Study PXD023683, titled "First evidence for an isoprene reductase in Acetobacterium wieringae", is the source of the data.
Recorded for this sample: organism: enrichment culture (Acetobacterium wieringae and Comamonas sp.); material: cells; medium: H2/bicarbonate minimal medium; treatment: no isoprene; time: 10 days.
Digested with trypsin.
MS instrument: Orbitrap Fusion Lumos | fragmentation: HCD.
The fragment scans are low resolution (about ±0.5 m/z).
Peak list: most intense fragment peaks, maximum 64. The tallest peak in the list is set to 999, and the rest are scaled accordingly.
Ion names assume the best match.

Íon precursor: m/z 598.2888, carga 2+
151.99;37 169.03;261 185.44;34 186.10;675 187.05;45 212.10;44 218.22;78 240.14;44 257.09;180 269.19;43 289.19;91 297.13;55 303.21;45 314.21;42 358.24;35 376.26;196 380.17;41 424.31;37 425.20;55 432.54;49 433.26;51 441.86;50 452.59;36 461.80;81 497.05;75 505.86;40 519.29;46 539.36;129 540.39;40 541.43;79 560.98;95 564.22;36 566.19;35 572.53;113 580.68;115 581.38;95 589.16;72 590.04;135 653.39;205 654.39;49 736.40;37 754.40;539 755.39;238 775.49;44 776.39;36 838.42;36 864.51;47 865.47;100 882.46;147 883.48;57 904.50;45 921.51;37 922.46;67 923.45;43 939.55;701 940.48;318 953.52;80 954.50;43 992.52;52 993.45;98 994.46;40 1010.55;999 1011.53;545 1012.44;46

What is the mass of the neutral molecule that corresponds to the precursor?
1194.563 Da, obtained as 2 × (m/z − 1.00728).

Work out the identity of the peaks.
218.22	y2 +AK
289.19	y3 +A
376.26	y4 +S
539.36	y5 +Y
653.39	y6 +N
754.40	y7 +T
882.46	y8 +Q
441.86	y8^2
939.55	y9 +G
1010.55	y10 +A
505.86	y10^2
186.10	b2 +GQ
257.09	b3 +A
314.21	b4 +G
358.24	y4-18
736.40	y7-18
864.51	y8-18
865.47	y8-17
921.51	y9-18
922.46	y9-17
992.52	y10-18
993.45	y10-17
560.98	y11-18^2
169.03	b2-17
240.14	b3-17
297.13	b4-17
424.31	b5-18
425.20	b5-17
540.39	y5 M+1
654.39	y6 M+1
755.39	y7 M+1
883.48	y8 M+1
923.45	y9-17 M+1
940.48	y9 M+1
994.46	y10-17 M+1
1011.53	y10 M+1

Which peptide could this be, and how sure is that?
GQAGQTNYSAAK
Reliability: firm

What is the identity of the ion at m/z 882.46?
m/z 882.46 = y8; the last 8 residues (QTNYSAAK), charge 1+.

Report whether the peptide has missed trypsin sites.
No, none.